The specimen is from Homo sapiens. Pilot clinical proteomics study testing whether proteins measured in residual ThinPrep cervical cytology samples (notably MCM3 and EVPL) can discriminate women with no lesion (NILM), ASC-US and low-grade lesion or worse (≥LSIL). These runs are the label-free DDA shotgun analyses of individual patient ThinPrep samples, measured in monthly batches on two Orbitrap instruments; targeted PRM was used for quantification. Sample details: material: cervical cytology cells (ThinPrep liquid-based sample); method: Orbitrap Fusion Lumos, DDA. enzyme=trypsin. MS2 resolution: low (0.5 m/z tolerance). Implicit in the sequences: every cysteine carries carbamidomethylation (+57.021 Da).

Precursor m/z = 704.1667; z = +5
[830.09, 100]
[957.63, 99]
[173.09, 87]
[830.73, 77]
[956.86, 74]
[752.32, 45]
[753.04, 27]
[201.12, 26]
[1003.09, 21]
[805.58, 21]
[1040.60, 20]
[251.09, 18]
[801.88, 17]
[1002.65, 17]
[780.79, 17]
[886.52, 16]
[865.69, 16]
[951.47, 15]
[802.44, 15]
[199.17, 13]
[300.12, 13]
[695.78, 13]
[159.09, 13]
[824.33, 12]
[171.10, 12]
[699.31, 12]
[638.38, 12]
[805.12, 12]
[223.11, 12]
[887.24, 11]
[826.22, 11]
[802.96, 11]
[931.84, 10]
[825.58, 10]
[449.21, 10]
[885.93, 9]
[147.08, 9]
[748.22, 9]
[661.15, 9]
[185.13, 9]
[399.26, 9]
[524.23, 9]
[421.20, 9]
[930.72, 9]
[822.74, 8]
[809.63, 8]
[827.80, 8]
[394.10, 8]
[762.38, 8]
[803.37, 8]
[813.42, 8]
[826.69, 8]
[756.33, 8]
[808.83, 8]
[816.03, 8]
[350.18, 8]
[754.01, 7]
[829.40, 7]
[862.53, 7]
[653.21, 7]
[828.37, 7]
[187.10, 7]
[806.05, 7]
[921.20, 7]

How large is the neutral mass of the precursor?
Taking the proton mass 1.00728 off the m/z and then multiplying by 5 gives 3515.797 Da.

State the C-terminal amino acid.
Lysine (K)

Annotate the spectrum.
y1 (147.08), y4 (524.23), y5 (638.38), y6 (824.33), y14 2+ (829.40), y26 3+ (1002.65), b2 (201.12), b3 (300.12), b4 (399.26), b14 2+ (753.04), b15 2+ (801.88), b17 2+ (930.72), a2 (173.09), y25 3+ or b18-H2O 2+ (956.86), immonium W (159.09)

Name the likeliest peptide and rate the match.
SIVVIHPDTGRELSPEEAHRAGLIDWNMFVK - secure

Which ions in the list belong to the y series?
y1, y4, y5, y6, y14 and y26.

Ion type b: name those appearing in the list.
b2, b3, b4, b14, b15 and b17.

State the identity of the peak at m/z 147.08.
The ion observed at m/z 147.08 is y1. It represents the last residue (K), charge 1+.

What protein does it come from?
Periplakin (PPL, O60437), residues 1657 to 1687.